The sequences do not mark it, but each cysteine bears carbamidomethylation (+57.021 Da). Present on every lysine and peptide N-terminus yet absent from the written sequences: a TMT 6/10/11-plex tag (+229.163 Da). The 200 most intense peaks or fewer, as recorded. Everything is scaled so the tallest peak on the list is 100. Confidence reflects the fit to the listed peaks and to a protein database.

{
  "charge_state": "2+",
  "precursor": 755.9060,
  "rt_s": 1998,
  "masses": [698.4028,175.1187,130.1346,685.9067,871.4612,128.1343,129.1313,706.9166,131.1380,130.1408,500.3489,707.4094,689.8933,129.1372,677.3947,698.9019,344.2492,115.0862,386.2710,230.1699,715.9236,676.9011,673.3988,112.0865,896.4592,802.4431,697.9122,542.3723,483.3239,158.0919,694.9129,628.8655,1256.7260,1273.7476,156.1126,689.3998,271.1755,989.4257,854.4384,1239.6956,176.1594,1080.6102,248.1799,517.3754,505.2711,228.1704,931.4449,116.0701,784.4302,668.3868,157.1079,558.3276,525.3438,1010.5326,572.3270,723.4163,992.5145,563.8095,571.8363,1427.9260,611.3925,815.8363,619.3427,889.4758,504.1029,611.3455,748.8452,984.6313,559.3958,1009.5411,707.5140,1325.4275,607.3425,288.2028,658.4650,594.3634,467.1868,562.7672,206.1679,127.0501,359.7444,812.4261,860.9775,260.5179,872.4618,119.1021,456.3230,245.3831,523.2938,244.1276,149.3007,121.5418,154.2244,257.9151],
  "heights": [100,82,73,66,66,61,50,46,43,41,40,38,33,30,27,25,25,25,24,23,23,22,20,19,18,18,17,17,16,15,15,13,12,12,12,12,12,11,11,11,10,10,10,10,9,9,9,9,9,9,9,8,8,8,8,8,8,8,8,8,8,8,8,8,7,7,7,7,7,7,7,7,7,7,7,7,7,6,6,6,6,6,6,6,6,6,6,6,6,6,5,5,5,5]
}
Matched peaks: {"175.1187": "y1", "288.2028": "y2", "673.3988": "y7", "802.4431": "y8", "386.2710": "b1", "542.3723": "b2", "157.1079": "y1-H2O", "158.0919": "y1-NH3", "271.1755": "y2-NH3", "784.4302": "y8-H2O", "871.4612": "y9-H3PO4", "525.3438": "b2-NH3", "611.3925": "b3-H3PO4", "706.9166": "p-H3PO4++", "244.1276": "int SGV", "112.0865": "R-NH3 immonium", "230.1699": "tag ion", "128.1343": "tag reporter", "129.1313": "tag reporter", "129.1372": "tag reporter", "130.1346": "tag reporter", "130.1408": "tag reporter", "131.1380": "tag reporter", "872.4618": "y9-H3PO4 iso1"}
Top candidate: RRS[+79.9663]EAASGVLR 0.98
Monoisotopic mass: 1509.7980 Da
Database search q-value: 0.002
Precursor neutral mass: 1509.797 Da
Order not fixed by the main ion series: A5-V9

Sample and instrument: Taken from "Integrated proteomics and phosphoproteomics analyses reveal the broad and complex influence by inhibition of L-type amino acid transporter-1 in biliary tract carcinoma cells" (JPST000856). Species: Homo sapiens. Recorded for this sample: strain: KKU-213; material: biliary tract cancer cells; extract: IMAC phosphopeptide enrichment. For digestion, trypsin was used. Mass spectrometer used: Q Exactive.